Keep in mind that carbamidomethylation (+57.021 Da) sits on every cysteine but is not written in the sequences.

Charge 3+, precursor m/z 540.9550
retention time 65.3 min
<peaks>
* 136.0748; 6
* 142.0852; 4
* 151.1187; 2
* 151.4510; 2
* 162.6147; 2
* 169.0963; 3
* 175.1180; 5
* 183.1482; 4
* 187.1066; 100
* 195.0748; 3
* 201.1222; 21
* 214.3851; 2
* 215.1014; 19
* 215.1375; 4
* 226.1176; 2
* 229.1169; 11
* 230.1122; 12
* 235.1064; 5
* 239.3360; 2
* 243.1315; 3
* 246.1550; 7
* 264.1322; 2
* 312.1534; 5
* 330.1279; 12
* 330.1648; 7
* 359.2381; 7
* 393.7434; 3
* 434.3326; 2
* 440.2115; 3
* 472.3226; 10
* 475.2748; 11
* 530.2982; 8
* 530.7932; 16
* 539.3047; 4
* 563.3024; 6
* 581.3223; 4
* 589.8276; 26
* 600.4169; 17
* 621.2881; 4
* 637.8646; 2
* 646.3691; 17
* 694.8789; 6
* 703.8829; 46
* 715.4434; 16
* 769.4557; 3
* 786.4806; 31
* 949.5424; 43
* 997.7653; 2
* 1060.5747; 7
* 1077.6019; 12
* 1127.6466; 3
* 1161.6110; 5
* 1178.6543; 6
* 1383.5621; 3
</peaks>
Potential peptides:
- DVDLTQYADKLIAR [firm, 99%]
Modifications: none
Chemical formula: C71H117N19O24
Calculated monoisotopic mass: 1619.8519 Da
Mass error: -5.4 ppm
Backbone bonds with an ion: 12 of 13
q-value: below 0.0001
Precursor neutral mass: 1619.843 Da
Order taken from the database: D1-V2
Explained peaks: {"imm. Y": 136.0748, "y1": 175.1180, "a2": 187.1066, "DL-CO internal": 201.1222, "b2": 215.1014, "LT internal": 215.1375, "DL internal": 229.1169, "TQ internal": 230.1122, "YA internal": 235.1064, "y2": 246.1550, "DLT-H2O internal": 312.1534, "b3": 330.1279, "DLT internal": 330.1648, "y3": 359.2381, "y7++": 393.7434, "y4": 472.3226, "y8++": 475.2748, "y9-H2O++": 530.2982, "y9-NH3++": 530.7932, "y9++": 539.3047, "y10++": 589.8276, "y5": 600.4169, "y11++": 646.3691, "y12-H2O++": 694.8789, "y12++": 703.8829, "y6": 715.4434, "y7-NH3": 769.4557, "y7": 786.4806, "y8": 949.5424, "y9-NH3": 1060.5747, "y9": 1077.6019, "y10-NH3": 1161.6110, "y10": 1178.6543}

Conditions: Protein cleavage by trypsin. The fragmentation method was HCD, and the measurements were made on Orbitrap Fusion Lumos.